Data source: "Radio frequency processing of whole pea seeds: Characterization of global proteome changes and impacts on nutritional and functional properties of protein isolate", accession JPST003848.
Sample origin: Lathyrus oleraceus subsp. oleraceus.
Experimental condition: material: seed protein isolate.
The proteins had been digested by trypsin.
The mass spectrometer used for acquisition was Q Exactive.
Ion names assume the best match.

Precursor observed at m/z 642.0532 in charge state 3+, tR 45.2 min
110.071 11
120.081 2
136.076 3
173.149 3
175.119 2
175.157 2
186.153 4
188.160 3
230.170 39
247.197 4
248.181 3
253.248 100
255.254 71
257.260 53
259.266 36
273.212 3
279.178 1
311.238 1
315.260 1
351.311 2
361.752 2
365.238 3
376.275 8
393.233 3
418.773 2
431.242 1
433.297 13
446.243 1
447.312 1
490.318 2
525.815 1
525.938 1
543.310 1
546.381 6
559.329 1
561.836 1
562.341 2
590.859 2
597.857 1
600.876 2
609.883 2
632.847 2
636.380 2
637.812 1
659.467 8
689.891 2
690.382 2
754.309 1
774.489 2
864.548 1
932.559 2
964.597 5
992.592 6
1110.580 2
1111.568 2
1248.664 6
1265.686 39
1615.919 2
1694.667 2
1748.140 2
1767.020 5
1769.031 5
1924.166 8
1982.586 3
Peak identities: {"376.275": "y1", "433.297": "y2", "546.381": "y3", "659.467": "y4", "774.489": "y5", "932.559": "y7", "393.233": "b1", "992.592": "b4", "1265.686": "b7", "689.891": "b8^2", "1248.664": "b7-17", "365.238": "a1", "964.597": "a4", "636.380": "parent-17^3", "136.076": "imm. Y", "230.170": "cleaved tag"}
Leading candidate: (tmt)-YK(tmt)NQGTDLLGK(tmt)
Chance of being right: 99%
PTMs: a TMT 6/10/11-plex tag on the N-terminus, a TMT 6/10/11-plex tag on K2 and a TMT 6/10/11-plex tag on K11
Formula: C78[13C]12H149N18[15N]3O24
Theoretical neutral mass: 1923.1398 Da
Neutral mass: 1923.138 Da
Order not shown by the fragments: K2-Q4, G5-T6